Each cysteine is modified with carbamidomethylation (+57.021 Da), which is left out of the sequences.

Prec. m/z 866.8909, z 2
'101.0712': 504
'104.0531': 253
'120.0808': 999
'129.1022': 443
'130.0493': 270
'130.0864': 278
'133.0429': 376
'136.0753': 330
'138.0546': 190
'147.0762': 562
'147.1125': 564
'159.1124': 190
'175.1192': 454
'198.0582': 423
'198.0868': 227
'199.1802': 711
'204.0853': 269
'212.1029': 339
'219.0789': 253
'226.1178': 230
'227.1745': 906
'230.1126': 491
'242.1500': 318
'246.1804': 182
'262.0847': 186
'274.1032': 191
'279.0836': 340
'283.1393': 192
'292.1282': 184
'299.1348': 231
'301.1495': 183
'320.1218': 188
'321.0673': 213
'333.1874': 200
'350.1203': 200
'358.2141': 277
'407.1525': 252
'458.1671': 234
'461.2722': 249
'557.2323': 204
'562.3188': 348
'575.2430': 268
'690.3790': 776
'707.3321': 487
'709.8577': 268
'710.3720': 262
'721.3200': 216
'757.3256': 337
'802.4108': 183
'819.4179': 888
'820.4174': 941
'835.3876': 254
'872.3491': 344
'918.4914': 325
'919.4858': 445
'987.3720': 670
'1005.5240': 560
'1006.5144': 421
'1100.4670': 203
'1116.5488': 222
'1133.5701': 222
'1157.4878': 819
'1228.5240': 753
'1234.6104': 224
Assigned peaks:
ion	m/z
y1	175.1192
y3	333.1874
y6	757.3256
y7	872.3491
y8	987.3720
y9	1100.4670
y10	1157.4878
y11	1228.5240
b2	227.1745
b3	358.2141
a2	199.1802
internal-AGI	242.1500
internal-MM[Oxidation]A	350.1203
imm M	104.0531
imm C(cam)	133.0429
imm Y	136.0753
Best hit: LLMM[Oxidation]AGIDDCYTSAR, probability 0.98
PTMs: oxidation on M4
Calculated monoisotopic mass: 1731.7630 Da
Precursor error: +2.4 ppm
Source protein: Small ribosomal subunit protein uS5 (RPS2, P15880)
Protein positions: 213-227
Organism: Homo sapiens
Order not fixed by the main ion series: C10-T12, S13-A14

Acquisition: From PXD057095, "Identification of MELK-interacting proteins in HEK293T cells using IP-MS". Sample source (organism): Homo sapiens. Conditions of this sample: strain: HEK293T; material: cell lysate; extract: anti-FLAG immunoprecipitate, 3×FLAG peptide eluate; time: 48 h after transfection. Digestion of the proteins employed trypsin. Which instrument and fragmentation? Q Exactive HF and HCD.